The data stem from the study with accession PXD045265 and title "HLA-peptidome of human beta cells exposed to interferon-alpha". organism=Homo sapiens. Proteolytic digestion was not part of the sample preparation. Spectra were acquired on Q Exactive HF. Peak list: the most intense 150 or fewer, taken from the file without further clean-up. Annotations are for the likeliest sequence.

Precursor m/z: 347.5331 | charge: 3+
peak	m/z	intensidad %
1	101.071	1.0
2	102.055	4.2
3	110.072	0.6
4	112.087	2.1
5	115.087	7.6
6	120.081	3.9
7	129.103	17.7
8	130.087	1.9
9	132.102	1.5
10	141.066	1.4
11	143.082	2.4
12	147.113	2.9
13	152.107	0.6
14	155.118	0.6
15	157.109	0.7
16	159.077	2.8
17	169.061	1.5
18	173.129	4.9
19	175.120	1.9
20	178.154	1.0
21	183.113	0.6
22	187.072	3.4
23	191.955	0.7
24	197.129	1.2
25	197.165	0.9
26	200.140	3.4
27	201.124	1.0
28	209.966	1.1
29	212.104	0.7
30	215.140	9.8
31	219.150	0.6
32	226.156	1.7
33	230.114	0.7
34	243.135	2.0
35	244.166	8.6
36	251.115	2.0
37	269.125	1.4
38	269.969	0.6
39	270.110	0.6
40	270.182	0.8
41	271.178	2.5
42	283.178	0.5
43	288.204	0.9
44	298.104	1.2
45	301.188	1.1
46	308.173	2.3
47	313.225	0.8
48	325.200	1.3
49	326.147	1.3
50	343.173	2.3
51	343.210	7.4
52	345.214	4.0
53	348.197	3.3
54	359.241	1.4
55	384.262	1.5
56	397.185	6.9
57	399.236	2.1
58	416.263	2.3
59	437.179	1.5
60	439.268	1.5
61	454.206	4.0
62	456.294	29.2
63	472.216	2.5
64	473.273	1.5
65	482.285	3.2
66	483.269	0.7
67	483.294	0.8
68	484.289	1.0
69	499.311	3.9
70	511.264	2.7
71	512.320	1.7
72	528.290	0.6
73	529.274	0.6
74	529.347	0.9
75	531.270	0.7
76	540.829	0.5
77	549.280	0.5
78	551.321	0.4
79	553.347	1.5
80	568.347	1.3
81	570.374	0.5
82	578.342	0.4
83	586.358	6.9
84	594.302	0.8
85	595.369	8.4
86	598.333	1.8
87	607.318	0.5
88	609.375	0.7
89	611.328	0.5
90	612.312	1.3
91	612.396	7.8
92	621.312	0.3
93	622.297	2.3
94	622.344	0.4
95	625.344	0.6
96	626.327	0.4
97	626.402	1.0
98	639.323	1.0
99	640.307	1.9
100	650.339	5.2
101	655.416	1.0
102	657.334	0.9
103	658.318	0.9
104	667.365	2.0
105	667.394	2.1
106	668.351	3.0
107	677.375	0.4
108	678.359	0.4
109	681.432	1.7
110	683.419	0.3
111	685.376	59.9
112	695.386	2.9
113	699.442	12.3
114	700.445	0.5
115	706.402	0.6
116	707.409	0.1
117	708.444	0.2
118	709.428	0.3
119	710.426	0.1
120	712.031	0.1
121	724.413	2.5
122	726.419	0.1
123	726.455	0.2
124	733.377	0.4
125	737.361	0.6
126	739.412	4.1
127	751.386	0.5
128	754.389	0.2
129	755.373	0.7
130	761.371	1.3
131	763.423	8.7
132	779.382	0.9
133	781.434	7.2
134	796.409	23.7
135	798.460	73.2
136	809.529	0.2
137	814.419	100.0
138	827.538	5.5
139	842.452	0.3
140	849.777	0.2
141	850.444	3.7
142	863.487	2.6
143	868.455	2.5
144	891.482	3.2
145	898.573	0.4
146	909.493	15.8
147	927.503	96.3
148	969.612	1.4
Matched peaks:
132.102: y1+
288.204: y2+
359.241: y3+
456.294: y4+
612.396: y5+
798.460: y7+
927.503: y8+
243.135: b2+
909.493: b8+
271.178: y2-NH3+
439.268: y4-NH3+
595.369: y5-NH3+
724.413: y6-NH3+
781.434: y7-NH3+
891.482: b8-H2O+
215.140: a2+
325.200: int RPA
343.173: int GER
472.216: int EGER
102.055: imm E
112.087: imm R-NH3
Peptide candidates:
1. LEGERPARL (confidence 0.99)
Formula: C44H77N15O14; Calculated monoisotopic mass: 1039.5774 Da; Explained intensity: 40%; Protein: Small ribosomal subunit protein eS10 (RPS10, P46783); Residues: 109-117; Organism: Homo sapiens